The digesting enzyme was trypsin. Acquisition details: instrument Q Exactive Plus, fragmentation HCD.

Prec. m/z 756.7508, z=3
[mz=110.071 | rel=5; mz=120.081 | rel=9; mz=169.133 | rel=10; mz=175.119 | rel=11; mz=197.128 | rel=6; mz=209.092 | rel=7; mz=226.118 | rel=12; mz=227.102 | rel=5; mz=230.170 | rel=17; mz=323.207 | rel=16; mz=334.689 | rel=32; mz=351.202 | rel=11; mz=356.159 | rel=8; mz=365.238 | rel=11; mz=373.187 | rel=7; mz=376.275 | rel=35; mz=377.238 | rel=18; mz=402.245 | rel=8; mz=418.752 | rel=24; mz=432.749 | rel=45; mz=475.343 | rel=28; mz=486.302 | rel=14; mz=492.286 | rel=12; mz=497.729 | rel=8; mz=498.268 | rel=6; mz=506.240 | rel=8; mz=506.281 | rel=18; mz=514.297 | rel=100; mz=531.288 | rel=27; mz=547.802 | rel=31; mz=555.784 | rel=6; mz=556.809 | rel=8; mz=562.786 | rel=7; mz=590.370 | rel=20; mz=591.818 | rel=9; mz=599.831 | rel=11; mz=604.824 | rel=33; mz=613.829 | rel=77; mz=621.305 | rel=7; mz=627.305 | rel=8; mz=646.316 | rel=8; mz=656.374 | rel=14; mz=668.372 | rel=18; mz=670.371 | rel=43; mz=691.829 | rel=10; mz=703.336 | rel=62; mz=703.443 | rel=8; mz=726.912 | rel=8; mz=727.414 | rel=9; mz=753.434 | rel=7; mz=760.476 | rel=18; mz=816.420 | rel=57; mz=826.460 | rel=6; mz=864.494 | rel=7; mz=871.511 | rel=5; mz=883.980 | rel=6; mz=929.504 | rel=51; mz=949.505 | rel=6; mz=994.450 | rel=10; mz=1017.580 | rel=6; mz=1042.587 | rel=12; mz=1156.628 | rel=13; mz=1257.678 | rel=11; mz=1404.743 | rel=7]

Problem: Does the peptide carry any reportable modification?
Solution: Yes, the peptide has a TMT 6/10/11-plex tag on the N-terminus.

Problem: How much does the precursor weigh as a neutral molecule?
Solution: Computed: 2267.231 Da. Method: (m/z − 1.00728) × 3.

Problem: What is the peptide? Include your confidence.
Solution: [TMT6plex]-FHPGPVFTNILLGDEINR, 0.99

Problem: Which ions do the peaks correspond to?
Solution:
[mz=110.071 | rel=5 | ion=imm. H; mz=120.081 | rel=9 | ion=imm. F; mz=169.133 | rel=10 | ion=PV-CO internal; mz=175.119 | rel=11 | ion=y1; mz=197.128 | rel=6 | ion=PV internal; mz=209.092 | rel=7 | ion=?; mz=226.118 | rel=12 | ion=?; mz=227.102 | rel=5 | ion=?; mz=230.170 | rel=17 | ion=whole tag; mz=323.207 | rel=16 | ion=?; mz=334.689 | rel=32 | ion=b4 2+; mz=351.202 | rel=11 | ion=PGPV internal; mz=356.159 | rel=8 | ion=?; mz=365.238 | rel=11 | ion=?; mz=373.187 | rel=7 | ion=?; mz=376.275 | rel=35 | ion=?; mz=377.238 | rel=18 | ion=b1; mz=402.245 | rel=8 | ion=y3; mz=418.752 | rel=24 | ion=?; mz=432.749 | rel=45 | ion=b6 2+; mz=475.343 | rel=28 | ion=?; mz=486.302 | rel=14 | ion=a2; mz=492.286 | rel=12 | ion=?; mz=497.729 | rel=8 | ion=?; mz=498.268 | rel=6 | ion=PGPVF internal; mz=506.240 | rel=8 | ion=?; mz=506.281 | rel=18 | ion=b7 2+; mz=514.297 | rel=100 | ion=b2; mz=531.288 | rel=27 | ion=y4; mz=547.802 | rel=31 | ion=b8-H2O 2+; mz=555.784 | rel=6 | ion=?; mz=556.809 | rel=8 | ion=b8 2+; mz=562.786 | rel=7 | ion=?; mz=590.370 | rel=20 | ion=?; mz=591.818 | rel=9 | ion=?; mz=599.831 | rel=11 | ion=?; mz=604.824 | rel=33 | ion=b9-H2O 2+; mz=613.829 | rel=77 | ion=b9 2+; mz=621.305 | rel=7 | ion=?; mz=627.305 | rel=8 | ion=?; mz=646.316 | rel=8 | ion=y5; mz=656.374 | rel=14 | ion=?; mz=668.372 | rel=18 | ion=b4; mz=670.371 | rel=43 | ion=b10 2+; mz=691.829 | rel=10 | ion=?; mz=703.336 | rel=62 | ion=y6; mz=703.443 | rel=8 | ion=?; mz=726.912 | rel=8 | ion=b11 2+; mz=727.414 | rel=9 | ion=b11 2+ isotope; mz=753.434 | rel=7 | ion=?; mz=760.476 | rel=18 | ion=?; mz=816.420 | rel=57 | ion=y7; mz=826.460 | rel=6 | ion=?; mz=864.494 | rel=7 | ion=b6; mz=871.511 | rel=5 | ion=?; mz=883.980 | rel=6 | ion=?; mz=929.504 | rel=51 | ion=y8; mz=949.505 | rel=6 | ion=?; mz=994.450 | rel=10 | ion=?; mz=1017.580 | rel=6 | ion=?; mz=1042.587 | rel=12 | ion=y9; mz=1156.628 | rel=13 | ion=y10; mz=1257.678 | rel=11 | ion=y11; mz=1404.743 | rel=7 | ion=y12]

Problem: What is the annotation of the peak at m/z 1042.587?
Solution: m/z 1042.587 = y9; the last 9 residues (ILLGDEINR), charge 1+.

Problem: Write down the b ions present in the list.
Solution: b1, b2, b4, b6, b7, b8, b9, b10 and b11.

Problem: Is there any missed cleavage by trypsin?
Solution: It has none.

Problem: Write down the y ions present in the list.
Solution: y1, y3, y4, y5, y6, y7, y8, y9, y10, y11 and y12.